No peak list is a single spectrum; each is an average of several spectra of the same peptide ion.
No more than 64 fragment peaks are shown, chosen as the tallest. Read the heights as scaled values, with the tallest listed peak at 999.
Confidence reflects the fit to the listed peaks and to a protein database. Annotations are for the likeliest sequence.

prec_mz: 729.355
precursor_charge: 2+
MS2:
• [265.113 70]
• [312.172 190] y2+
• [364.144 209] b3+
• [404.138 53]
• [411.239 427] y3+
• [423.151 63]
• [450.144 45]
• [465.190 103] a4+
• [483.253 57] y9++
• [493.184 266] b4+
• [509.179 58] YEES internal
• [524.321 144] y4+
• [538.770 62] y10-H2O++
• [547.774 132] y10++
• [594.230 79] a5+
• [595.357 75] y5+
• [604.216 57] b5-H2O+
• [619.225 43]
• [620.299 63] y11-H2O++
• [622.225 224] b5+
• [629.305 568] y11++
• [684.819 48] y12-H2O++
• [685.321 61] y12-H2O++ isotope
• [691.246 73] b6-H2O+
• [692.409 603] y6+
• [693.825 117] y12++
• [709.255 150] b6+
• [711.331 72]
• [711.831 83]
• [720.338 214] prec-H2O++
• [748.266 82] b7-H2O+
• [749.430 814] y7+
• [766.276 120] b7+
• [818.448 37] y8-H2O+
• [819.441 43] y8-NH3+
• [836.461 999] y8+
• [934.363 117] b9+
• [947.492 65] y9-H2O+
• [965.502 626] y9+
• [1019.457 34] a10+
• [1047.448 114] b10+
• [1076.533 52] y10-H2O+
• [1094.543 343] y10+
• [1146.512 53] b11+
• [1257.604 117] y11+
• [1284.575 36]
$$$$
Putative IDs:
- AEYEESGPAIVHR (99%)
Share of listed intensity explained: 94%

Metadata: Sample species: Zea mays. Fragmented by CID.